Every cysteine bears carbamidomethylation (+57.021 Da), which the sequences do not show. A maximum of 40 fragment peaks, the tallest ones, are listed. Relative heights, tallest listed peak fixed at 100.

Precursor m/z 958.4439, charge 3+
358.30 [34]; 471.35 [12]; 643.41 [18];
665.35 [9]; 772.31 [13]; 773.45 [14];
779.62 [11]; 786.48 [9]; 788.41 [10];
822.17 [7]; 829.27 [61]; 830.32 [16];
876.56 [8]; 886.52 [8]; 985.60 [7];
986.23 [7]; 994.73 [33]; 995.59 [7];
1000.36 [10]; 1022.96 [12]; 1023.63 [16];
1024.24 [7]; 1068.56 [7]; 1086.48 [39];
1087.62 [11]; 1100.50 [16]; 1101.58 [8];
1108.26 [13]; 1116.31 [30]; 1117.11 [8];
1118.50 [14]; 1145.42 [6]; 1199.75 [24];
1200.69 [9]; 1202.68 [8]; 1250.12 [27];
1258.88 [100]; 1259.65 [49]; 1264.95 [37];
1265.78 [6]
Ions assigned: 358.30: y4 | 471.35: y5 +L | 643.41: y7 +GD | 772.31: y8 +E | 829.27: y9 +G | 886.52: y10 +G | 1086.48: y12 +EA | 1199.75: y13 +I | 786.48: y16++ +CLV | 1000.36: y20++ | 1108.26: y22++ +SE | 1264.95: y25++ +PSE | 1118.50: b10 | 788.41: b14++ | 994.73: b18++ | 1022.96: b19++ +G | 1116.31: b21++ +GE | 1258.88: b24++ +GDL | 1068.56: y12-H2O | 1100.50: b10-H2O | 779.62: b14-H2O++ | 985.60: b18-H2O++ | 830.32: y9 M+1 | 1087.62: y12 M+1 | 1101.58: b10-H2O M+1 | 1200.69: y13 M+1
Proposed peptide: ESEPSESESRPSCLVIEAGGEGDLPGGK [secure, 99%]
Modified residues: only the fixed ones
Intensity explained: 76%
Backbone bonds with an ion: 14 of 27
From protein: Uncharacterized protein (B9G79_08850, A0A1Z3NDB6)

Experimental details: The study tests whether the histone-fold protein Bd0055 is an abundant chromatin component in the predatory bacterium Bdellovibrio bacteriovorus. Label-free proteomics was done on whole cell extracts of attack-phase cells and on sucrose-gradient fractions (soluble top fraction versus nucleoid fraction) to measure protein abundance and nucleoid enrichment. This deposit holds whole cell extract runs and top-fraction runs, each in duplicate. Conditions of this sample: organism: Bdellovibrio bacteriovorus; material: cells; extract: sucrose gradient top fraction (soluble cytosolic proteins); method: LTQ Orbitrap Velos, CID, 120 min stepped gradient. Enzyme: trypsin. Which fragmentation method? CID. Low-resolution MS/MS; allow 0.5 m/z on fragment masses.